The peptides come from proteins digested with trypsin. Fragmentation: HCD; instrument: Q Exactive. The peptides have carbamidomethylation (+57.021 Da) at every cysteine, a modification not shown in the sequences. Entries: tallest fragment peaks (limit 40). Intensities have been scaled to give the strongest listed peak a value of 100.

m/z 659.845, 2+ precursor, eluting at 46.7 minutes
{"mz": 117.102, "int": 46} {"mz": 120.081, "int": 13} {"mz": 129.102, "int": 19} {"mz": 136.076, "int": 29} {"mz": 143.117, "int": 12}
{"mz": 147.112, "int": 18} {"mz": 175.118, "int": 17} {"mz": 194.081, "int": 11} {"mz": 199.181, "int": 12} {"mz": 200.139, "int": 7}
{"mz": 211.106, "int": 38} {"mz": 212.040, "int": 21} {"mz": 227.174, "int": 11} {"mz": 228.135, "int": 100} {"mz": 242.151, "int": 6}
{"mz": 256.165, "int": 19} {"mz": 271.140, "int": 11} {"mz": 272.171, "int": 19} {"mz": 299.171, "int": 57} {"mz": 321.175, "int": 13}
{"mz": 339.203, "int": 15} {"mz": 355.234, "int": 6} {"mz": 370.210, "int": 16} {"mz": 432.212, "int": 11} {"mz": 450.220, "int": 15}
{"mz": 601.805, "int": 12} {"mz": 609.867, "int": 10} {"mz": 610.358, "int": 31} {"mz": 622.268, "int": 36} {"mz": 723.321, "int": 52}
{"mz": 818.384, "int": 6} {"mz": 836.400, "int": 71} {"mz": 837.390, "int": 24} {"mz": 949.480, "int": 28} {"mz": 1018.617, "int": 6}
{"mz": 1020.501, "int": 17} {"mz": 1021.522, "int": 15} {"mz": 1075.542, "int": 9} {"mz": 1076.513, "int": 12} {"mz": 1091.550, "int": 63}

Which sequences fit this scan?
VQAAILTGDESSK
Match probability: 99%

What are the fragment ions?
| m/z | ion |
|---|---|
| 129.102 | y1-H2O |
| 147.112 | y1 |
| 199.181 | IL-CO internal |
| 200.139 | a2 |
| 211.106 | b2-NH3 |
| 227.174 | IL internal |
| 228.135 | b2 |
| 256.165 | AAI internal |
| 271.140 | QAA internal |
| 299.171 | b3 |
| 321.175 | y3 |
| 370.210 | b4 |
| 432.212 | y4-H2O |
| 450.220 | y4 |
| 601.805 | y12-NH3(2+) |
| 622.268 | y6 |
| 723.321 | y7 |
| 818.384 | y8-H2O |
| 836.400 | y8 |
| 949.480 | y9 |
| 1020.501 | y10 |
| 1091.550 | y11 |

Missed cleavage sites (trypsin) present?
No.

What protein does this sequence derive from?
Heat shock protein SSA1 (SSA1, P10591), residues 372 to 384 (shared; other genes: 1).

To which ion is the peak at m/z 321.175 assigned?
m/z 321.175: y3, the last 3 residues (SSK), charge 1+.